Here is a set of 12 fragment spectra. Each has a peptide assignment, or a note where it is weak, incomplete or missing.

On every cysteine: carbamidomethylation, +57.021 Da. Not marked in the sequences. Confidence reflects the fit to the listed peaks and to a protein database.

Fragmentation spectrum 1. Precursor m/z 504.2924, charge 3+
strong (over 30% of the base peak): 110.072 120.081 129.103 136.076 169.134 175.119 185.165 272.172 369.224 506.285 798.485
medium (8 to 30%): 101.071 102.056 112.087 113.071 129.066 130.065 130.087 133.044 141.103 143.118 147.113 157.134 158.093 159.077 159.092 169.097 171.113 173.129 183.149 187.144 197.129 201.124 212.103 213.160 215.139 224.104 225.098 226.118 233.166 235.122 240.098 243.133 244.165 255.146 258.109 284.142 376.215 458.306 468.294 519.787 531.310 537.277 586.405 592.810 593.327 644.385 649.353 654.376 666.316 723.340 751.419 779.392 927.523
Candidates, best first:
* LVLEQEPDKLVRA as its M+1 isotope 80%
* another sequence or form 20%
Peak annotations:
| m/z | ion |
|---|---|
| 458.306 | y4 |
| 586.405 | y5 |
| 798.485 | y7 |
| 927.523 | y8 |
| 592.810 | y10++ |
| 649.353 | y11++ |
| 213.160 | b2 |
| 519.787 | y9-NH3++ |
| 185.165 | a2 |
| 101.071 | imm(Q) |
| 102.056 | imm(E) |
| 112.087 | imm(R-NH3) |

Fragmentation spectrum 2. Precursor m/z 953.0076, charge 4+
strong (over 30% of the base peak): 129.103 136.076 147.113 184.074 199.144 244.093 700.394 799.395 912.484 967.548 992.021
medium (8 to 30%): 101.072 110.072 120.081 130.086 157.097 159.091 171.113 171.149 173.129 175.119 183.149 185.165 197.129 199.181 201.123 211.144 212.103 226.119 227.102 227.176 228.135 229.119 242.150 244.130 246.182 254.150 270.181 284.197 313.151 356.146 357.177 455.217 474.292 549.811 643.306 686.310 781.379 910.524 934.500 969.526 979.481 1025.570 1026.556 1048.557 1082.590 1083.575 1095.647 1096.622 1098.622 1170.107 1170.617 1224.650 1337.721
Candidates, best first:
* IKDGNDGVIIGVSSIDQLDSNLTDLEKGPLPEEVVK as its M+2 isotope 90%
Peak annotations:
| m/z | ion |
|---|---|
| 147.113 | y1 |
| 246.182 | y2 |
| 173.129 | y3++ |
| 474.292 | y4 |
| 700.394 | y6 |
| 910.524 | y8 |
| 967.548 | y9 |
| 1095.647 | y10 |
| 934.500 | y17++ |
| 992.021 | y18++ |
| 1048.557 | y19++ |
| 1170.107 | y21++ |
| 643.306 | b6 |
| 799.395 | b8 |
| 912.484 | b9 |
| 1025.570 | b10 |
| 1082.590 | b11 |
| 129.103 | y1-H2O |
| 130.086 | y1-NH3 |
| 313.151 | b6-H2O++ |
| 781.379 | b8-H2O |
| 1337.721 | b14-H2O |
| 226.119 | GVS-H2O internal |
| 244.130 | GVS internal |
| 270.181 | GVI internal |
| 284.197 | IIG internal |
| 356.146 | PEE internal |
| 357.177 | IDQ internal |
| 455.217 | PEEV internal |
| 101.072 | imm(Q) |
| 1170.617 | y21++ 13C |

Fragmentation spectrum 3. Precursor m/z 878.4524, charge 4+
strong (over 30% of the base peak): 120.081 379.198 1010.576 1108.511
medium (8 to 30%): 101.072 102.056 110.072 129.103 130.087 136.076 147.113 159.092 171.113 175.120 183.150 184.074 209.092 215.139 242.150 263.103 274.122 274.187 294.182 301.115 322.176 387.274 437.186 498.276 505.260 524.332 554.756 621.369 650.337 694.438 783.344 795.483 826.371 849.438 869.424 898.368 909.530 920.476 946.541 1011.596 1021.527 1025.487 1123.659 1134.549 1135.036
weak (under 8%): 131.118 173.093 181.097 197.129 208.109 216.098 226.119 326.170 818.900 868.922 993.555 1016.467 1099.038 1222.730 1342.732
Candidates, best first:
* QPLGFGN[Deamidated]ELAVQFDHTPSEFAVLTNTGIHIVR as its M+2 isotope 50%
* QPLGFGNELAVQFDHTPSEFAVLTNTGIHIVR as its M+3 isotope 25%
* QPLGFGNELAVQ[Deamidated]FDHTPSEFAVLTNTGIHIVR as its M+2 isotope 15%
Either deamidation, or the instrument picked a heavier isotope.
Peak annotations for the leading candidate:
| m/z | ion |
|---|---|
| 175.120 | y1 |
| 274.187 | y2 |
| 387.274 | y3 |
| 524.332 | y4 |
| 694.438 | y6 |
| 795.483 | y7 |
| 909.530 | y8 |
| 1010.576 | y9 |
| 1123.659 | y10 |
| 1222.730 | y11 |
| 226.119 | b2 |
| 1108.511 | b20++ |
| 993.555 | y9-NH3 |
| 208.109 | b2-H2O |
| 209.092 | b2-NH3 |
| 322.176 | b3-NH3 |
| 379.198 | b4-NH3 |
| 826.371 | b8-H2O |
| 818.900 | b15-H2O++ |
| 869.424 | b16-H2O++ |
| 1135.036 | b21-H2O++ |
| 101.072 | a1 |
| 171.113 | LG internal |
| 197.129 | LT-H2O internal |
| 215.139 | LT internal |
| 216.098 | TN internal |
| 263.103 | FD internal |
| 102.056 | imm(E) |
| 110.072 | imm(H) |
| 120.081 | imm(F) |

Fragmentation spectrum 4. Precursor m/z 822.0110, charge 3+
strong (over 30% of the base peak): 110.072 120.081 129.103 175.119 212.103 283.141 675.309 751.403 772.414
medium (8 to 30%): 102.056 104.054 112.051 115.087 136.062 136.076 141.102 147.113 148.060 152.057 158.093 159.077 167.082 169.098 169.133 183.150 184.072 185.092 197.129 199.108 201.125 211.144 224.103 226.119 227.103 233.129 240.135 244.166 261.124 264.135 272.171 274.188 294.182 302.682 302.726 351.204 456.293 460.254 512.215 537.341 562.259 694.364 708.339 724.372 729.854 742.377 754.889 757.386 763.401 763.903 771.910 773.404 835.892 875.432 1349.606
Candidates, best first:
* NDPNAIMPYPES[Phospho]NDEHVGEVR as its M+1 isotope 40%
* another sequence or form 60%
Peak annotations:
| m/z | ion |
|---|---|
| 175.119 | y1 |
| 274.188 | y2 |
| 460.254 | y4 |
| 512.215 | b5 |
| 158.093 | y1-NH3 |
| 562.259 | y10-H3PO4++ |
| 1349.606 | y12-H3PO4 |
| 675.309 | y12-H3PO4++ |
| 283.141 | PNA internal |
| 102.056 | imm(E) |
| 104.054 | imm(M) |
| 110.072 | imm(H) |
| 136.076 | imm(Y) |

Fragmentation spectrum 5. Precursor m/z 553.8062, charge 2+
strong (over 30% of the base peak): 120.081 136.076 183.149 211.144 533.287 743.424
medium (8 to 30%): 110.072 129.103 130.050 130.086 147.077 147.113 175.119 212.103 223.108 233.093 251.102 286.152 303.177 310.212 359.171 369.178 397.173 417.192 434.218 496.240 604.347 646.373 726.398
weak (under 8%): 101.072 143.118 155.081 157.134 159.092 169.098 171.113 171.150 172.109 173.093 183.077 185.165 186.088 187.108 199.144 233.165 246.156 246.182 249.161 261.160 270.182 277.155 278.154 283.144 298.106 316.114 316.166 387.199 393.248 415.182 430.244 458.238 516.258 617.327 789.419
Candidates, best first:
* YSIPIVMGGR[Methyl] 80%
* another sequence or form 20%
Peak annotations:
| m/z | ion |
|---|---|
| 246.156 | y2 |
| 303.177 | y3 |
| 434.218 | y4 |
| 533.287 | y5 |
| 646.373 | y6 |
| 743.424 | y7 |
| 251.102 | b2 |
| 172.109 | y1-NH3 |
| 286.152 | y3-NH3 |
| 417.192 | y4-NH3 |
| 516.258 | y5-NH3 |
| 726.398 | y7-NH3 |
| 233.093 | b2-H2O |
| 223.108 | a2 |
| 310.212 | PIV internal |
| 136.076 | imm(Y) |

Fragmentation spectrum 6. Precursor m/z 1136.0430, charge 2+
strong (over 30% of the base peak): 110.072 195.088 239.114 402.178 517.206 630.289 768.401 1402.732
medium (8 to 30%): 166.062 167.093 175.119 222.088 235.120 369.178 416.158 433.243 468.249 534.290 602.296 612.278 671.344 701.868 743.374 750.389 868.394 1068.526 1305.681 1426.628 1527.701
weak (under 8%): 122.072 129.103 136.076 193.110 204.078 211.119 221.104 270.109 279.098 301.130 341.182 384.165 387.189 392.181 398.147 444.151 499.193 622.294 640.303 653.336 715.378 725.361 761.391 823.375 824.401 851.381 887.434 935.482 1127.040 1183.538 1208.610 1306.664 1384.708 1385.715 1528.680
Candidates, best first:
* THYDLITGWDYHPHTGTGAK as its M+1 isotope 99%
Peak annotations:
| m/z | ion |
|---|---|
| 433.243 | y5 |
| 534.290 | y6 |
| 671.344 | y7 |
| 768.401 | y8 |
| 1068.526 | y10 |
| 1527.701 | y14 |
| 239.114 | b2 |
| 402.178 | b3 |
| 517.206 | b4 |
| 630.289 | b5 |
| 743.374 | b6 |
| 129.103 | y1-H2O |
| 653.336 | y7-H2O |
| 750.389 | y8-H2O |
| 221.104 | b2-H2O |
| 384.165 | b3-H2O |
| 499.193 | b4-H2O |
| 612.278 | b5-H2O |
| 725.361 | b6-H2O |
| 211.119 | a2 |
| 602.296 | a5 |
| 715.378 | a6 |
| 235.120 | HP internal |
| 279.098 | YD internal |
| 301.130 | HY internal |
| 392.181 | YDL internal |
| 416.158 | HYD internal |
| 110.072 | imm(H) |
| 136.076 | imm(Y) |

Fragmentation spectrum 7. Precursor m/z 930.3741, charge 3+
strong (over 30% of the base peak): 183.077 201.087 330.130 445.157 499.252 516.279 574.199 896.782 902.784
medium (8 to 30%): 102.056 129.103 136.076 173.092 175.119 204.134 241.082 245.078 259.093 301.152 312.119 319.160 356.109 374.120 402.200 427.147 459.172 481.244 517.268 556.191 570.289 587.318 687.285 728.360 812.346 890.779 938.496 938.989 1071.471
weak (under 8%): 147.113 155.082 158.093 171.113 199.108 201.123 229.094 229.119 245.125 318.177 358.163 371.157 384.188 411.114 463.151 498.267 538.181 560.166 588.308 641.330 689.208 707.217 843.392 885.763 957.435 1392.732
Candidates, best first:
* TGMS[Phospho]CEEDLSKDTDYNADYKTHK as its M+1 isotope 20%
* T[Phospho]GMSCEEDLSKDTDYNADYKTHK as its M+1 isotope 15%
* another sequence or form 65%
These differ only in where the modification sits.
Peak annotations for the leading candidate:
| m/z | ion |
|---|---|
| 147.113 | y1 |
| 570.289 | y9++ |
| 843.392 | y14++ |
| 957.435 | y16++ |
| 129.103 | y1-H2O |
| 102.056 | imm(E) |
| 136.076 | imm(Y) |

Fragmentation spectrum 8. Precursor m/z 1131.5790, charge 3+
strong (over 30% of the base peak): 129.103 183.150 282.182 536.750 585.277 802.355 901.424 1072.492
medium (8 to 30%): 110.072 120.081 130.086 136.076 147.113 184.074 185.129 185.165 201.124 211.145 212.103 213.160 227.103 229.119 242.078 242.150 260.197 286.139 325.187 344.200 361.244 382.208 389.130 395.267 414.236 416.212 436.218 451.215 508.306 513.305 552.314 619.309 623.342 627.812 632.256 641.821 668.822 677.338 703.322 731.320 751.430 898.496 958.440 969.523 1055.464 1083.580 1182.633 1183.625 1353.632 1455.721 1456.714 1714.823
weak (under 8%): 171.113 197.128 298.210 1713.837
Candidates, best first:
* DSGEKDVAVGNPIAILVEEGTDVNAFKDFTLK as its M+1 isotope 90%
* DSGEKDVAVGNPIAILVEEGTDVN[Deamidated]AFKDFTLK 5%
Either deamidation, or the instrument picked a heavier isotope.
Peak annotations for the leading candidate:
| m/z | ion |
|---|---|
| 147.113 | y1 |
| 260.197 | y2 |
| 361.244 | y3 |
| 508.306 | y4 |
| 623.342 | y5 |
| 751.430 | y6 |
| 898.496 | y7 |
| 969.523 | y8 |
| 1083.580 | y9 |
| 1182.633 | y10 |
| 1455.721 | y13 |
| 1713.837 | y15 |
| 389.130 | b4 |
| 632.256 | b6 |
| 731.320 | b7 |
| 802.355 | b8 |
| 901.424 | b9 |
| 451.215 | b9++ |
| 958.440 | b10 |
| 1072.492 | b11 |
| 536.750 | b11++ |
| 585.277 | b12++ |
| 641.821 | b13++ |
| 677.338 | b14++ |
| 129.103 | y1-H2O |
| 130.086 | y1-NH3 |
| 242.078 | b3-H2O |
| 1055.464 | b11-NH3 |
| 668.822 | b14-NH3++ |
| 703.322 | a7 |
| 171.113 | VA internal |
| 183.150 | PI-CO internal |
| 185.129 | IA internal |
| 185.165 | LV-CO internal |
| 201.124 | VE-CO internal |
| 211.145 | PI internal |
| 212.103 | NP internal |
| 213.160 | LV internal |
| 229.119 | VE internal |
| 282.182 | PIA internal |
| 286.139 | DVA internal |
| 298.210 | IAI internal |
| 325.187 | NPI internal |
| 382.208 | GNPI internal |
| 395.267 | PIAI internal |
| 414.236 | KDVA internal |
| 120.081 | imm(F) |
| 1456.714 | y13 13C |

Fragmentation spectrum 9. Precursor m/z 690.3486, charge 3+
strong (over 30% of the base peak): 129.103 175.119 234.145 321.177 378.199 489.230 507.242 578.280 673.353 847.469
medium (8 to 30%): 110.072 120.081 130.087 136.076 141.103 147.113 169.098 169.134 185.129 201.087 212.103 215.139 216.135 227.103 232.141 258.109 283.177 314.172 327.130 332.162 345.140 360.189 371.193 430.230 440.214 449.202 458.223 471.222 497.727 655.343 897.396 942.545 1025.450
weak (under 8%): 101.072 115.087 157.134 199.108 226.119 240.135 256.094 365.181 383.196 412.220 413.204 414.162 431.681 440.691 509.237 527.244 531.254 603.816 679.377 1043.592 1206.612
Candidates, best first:
* ELGTAEVYPQSLIHSPN[Deamidated]GR 50%
* GAPEEKDPSNPVPAYLLDR as its M+1 isotope 15%
* another sequence or form 35%
Another sequence also explains some of the peaks.
Peak annotations for the leading candidate:
| m/z | ion |
|---|---|
| 175.119 | y1 |
| 232.141 | y2 |
| 531.254 | y5 |
| 603.816 | y11++ |
| 383.196 | b4-H2O |
| 215.139 | a2 |
| 101.072 | imm(Q) |
| 110.072 | imm(H) |
| 136.076 | imm(Y) |

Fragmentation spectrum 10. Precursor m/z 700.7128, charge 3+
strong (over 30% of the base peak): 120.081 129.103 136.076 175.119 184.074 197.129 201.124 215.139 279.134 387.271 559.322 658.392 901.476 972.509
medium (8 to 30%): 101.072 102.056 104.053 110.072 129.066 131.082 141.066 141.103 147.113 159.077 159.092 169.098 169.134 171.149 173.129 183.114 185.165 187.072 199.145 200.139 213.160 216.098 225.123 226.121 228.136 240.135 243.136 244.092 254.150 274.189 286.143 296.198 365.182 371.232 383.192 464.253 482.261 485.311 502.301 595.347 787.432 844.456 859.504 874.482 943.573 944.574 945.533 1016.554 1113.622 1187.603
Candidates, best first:
* ELGTVLVSLSQAGGEVGDIVR as its M+1 isotope 98%
Peak annotations:
| m/z | ion |
|---|---|
| 175.119 | y1 |
| 274.189 | y2 |
| 387.271 | y3 |
| 502.301 | y4 |
| 559.322 | y5 |
| 658.392 | y6 |
| 787.432 | y7 |
| 844.456 | y8 |
| 901.476 | y9 |
| 972.509 | y10 |
| 1187.603 | y12 |
| 243.136 | b2 |
| 225.123 | b2-H2O |
| 383.192 | b4-H2O |
| 482.261 | b5-H2O |
| 595.347 | b6-H2O |
| 102.056 | a1 |
| 215.139 | a2 |
| 244.092 | GGE internal |
| 286.143 | GEV internal |
| 371.232 | LGTV internal |
| 101.072 | imm(Q) |

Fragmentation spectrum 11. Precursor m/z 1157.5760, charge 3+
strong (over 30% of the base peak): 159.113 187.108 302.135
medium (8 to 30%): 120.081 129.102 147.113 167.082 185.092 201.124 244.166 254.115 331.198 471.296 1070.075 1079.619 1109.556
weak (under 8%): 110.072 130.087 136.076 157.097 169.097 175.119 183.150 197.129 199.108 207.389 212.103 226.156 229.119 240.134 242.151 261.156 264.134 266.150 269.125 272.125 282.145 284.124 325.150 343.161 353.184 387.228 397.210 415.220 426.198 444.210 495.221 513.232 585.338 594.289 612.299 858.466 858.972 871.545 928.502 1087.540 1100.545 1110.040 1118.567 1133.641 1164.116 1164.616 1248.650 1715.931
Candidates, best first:
* SVDLPSSATSVTSPSVAS[Phospho]PGSILDFDRTGLLSPK as its M+2 isotope 85%
* another sequence or form 15%
Peak annotations:
| m/z | ion |
|---|---|
| 147.113 | y1 |
| 244.166 | y2 |
| 331.198 | y3 |
| 871.545 | y8 |
| 1133.641 | y10 |
| 1248.650 | y11 |
| 1715.931 | y16 |
| 858.466 | y16++ |
| 187.108 | b2 |
| 302.135 | b3 |
| 415.220 | b4 |
| 129.102 | y1-H2O |
| 130.087 | y1-NH3 |
| 226.156 | y2-H2O |
| 157.097 | y3-H2O++ |
| 928.502 | y18-H3PO4++ |
| 1070.075 | y21-H3PO4++ |
| 1164.116 | y23-H3PO4++ |
| 169.097 | b2-H2O |
| 284.124 | b3-H2O |
| 397.210 | b4-H2O |
| 159.113 | a2 |
| 167.082 | PS-H2O internal |
| 185.092 | PS internal |
| 201.124 | VT internal |
| 229.119 | DL internal |
| 254.115 | PSS-H2O internal |
| 272.125 | PSS internal |
| 343.161 | PSSA internal |
| 444.210 | PSSAT internal |
| 120.081 | imm(F) |
| 858.972 | y16++ 13C |
| 1164.616 | y23-H3PO4++ 13C |

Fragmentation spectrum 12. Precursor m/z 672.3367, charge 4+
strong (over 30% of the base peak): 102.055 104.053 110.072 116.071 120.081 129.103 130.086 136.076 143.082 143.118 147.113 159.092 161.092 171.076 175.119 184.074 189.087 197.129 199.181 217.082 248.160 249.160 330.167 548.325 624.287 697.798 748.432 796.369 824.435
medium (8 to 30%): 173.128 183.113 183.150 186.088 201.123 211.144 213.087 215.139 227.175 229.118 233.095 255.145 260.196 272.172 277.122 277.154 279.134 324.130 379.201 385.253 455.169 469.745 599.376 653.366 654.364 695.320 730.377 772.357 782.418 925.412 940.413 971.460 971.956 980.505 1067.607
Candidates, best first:
* ADHMPSAAHTLM[Oxidation]DLVVTMSIYLPR as its M+1 isotope 55%
* ADHMPSAAHTLMDLVVTM[Oxidation]SIYLPR as its M+1 isotope 30%
* another sequence or form 15%
These differ only in where the modification sits.
Peak annotations for the leading candidate:
| m/z | ion |
|---|---|
| 175.119 | y1 |
| 272.172 | y2 |
| 385.253 | y3 |
| 548.325 | y4 |
| 748.432 | y6 |
| 980.505 | y8 |
| 324.130 | b3 |
| 455.169 | b4 |
| 697.798 | b13++ |
| 255.145 | y2-NH3 |
| 104.053 | imm(M) |
| 110.072 | imm(H) |
| 136.076 | imm(Y) |

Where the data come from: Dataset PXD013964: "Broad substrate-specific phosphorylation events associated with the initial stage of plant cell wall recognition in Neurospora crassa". The material is from Neurospora crassa. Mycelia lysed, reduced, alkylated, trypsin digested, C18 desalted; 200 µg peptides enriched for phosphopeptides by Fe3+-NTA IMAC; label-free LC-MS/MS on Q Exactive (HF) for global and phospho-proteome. Proteolytic enzyme: trypsin.